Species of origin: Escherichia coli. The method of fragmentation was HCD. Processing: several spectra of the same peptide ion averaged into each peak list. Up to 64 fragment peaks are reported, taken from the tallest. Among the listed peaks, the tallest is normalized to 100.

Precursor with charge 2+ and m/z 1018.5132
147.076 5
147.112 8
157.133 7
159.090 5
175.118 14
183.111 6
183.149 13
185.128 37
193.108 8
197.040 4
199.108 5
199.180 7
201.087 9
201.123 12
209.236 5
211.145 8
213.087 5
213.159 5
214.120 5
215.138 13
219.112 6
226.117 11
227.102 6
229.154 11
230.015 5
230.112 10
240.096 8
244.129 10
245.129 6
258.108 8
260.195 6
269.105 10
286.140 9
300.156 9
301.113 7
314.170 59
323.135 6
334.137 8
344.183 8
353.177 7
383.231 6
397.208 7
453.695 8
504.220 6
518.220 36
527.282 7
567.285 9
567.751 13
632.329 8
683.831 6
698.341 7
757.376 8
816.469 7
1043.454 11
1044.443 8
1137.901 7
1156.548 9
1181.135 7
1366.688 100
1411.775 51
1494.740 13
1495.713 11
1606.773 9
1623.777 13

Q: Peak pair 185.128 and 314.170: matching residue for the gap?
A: The gap amounts to 129.042; the matching residue is glutamate (E) at residue mass 129.043.

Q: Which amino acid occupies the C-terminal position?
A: The residue is arginine (R).

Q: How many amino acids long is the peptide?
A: 17 amino acid residues.

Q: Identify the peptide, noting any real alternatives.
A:
* LAEVEQPLLDMVMQYTR [0.99]

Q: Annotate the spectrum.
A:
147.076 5 unassigned
147.112 8 unassigned
157.133 7 a2
159.090 5 unassigned
175.118 14 y1
183.111 6 unassigned
183.149 13 unassigned
185.128 37 b2
193.108 8 unassigned
197.040 4 unassigned
199.108 5 unassigned
199.180 7 unassigned
201.087 9 unassigned
201.123 12 unassigned
209.236 5 unassigned
211.145 8 unassigned
213.087 5 unassigned
213.159 5 unassigned
214.120 5 unassigned
215.138 13 unassigned
219.112 6 unassigned
226.117 11 unassigned
227.102 6 unassigned
229.154 11 unassigned
230.015 5 unassigned
230.112 10 unassigned
240.096 8 unassigned
244.129 10 unassigned
245.129 6 unassigned
258.108 8 unassigned
260.195 6 unassigned
269.105 10 unassigned
286.140 9 unassigned
300.156 9 int(AEV)
301.113 7 unassigned
314.170 59 b3
323.135 6 unassigned
334.137 8 unassigned
344.183 8 unassigned
353.177 7 unassigned
383.231 6 unassigned
397.208 7 unassigned
453.695 8 unassigned
504.220 6 unassigned
518.220 36 unassigned
527.282 7 unassigned
567.285 9 y4
567.751 13 unassigned
632.329 8 unassigned
683.831 6 y11 2+
698.341 7 unassigned
757.376 8 unassigned
816.469 7 unassigned
1043.454 11 y8
1044.443 8 y8 M+1
1137.901 7 unassigned
1156.548 9 y9
1181.135 7 unassigned
1366.688 100 y11
1411.775 51 unassigned
1494.740 13 y12
1495.713 11 unassigned
1606.773 9 y13-NH3
1623.777 13 y13

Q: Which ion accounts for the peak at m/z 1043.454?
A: At m/z 1043.454 the ion is y8, which denotes the last 8 residues (DMVMQYTR), charge 1+.

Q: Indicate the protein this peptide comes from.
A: DNA-binding protein Fis (fis, P0A6R3), residues 55 to 71.

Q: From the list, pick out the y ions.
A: y1, y4, y8, y9, y11, y12 and y13.

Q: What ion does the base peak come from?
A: At m/z 1366.688 the ion is y11, which denotes the last 11 residues (PLLDMVMQYTR), charge 1+.